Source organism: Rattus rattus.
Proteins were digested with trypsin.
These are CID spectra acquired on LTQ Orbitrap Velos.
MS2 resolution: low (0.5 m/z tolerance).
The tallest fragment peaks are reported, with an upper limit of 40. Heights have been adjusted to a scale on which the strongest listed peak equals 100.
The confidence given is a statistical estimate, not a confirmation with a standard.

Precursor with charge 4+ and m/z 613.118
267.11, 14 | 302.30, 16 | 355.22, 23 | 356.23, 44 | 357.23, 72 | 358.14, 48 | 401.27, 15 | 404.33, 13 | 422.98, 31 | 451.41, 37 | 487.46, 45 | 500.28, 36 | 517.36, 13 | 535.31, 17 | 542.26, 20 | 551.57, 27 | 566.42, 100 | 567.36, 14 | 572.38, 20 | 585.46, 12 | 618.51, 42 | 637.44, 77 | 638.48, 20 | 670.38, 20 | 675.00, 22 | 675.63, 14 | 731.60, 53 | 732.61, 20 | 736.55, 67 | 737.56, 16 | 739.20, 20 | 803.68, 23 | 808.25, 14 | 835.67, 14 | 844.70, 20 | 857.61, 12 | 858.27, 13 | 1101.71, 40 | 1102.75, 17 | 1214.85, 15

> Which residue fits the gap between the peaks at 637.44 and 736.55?
A difference of 99.11 is observed; it matches valine (V), residue mass 99.07.

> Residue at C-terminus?
Lysine, i.e. K.

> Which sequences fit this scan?
1. [iTRAQ8plex]-VLTILEQIPGM[Oxidation]VVVADK[iTRAQ8plex], probability 0.99

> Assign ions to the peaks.
404.33 [b1], 422.98 [b5^2], 451.41 [y1], 487.46 [b6^2], 517.36 [b2], 551.57 [b7^2], 566.42 [y2], 567.36 [y2 isotope], 618.51 [b3 or y9^2], 637.44 [y3], 638.48 [y3 isotope], 675.00 [y10^2], 731.60 [b4], 732.61 [b4 isotope], 736.55 [y4], 737.56 [y4 isotope], 739.20 [y11^2], 803.68 [y12^2], 808.25 [b12^2], 835.67 [y5], 844.70 [b5], 857.61 [b13^2], 1101.71 [b7], 1102.75 [b7 isotope], 1214.85 [b8]

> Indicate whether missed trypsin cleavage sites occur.
No missed sites.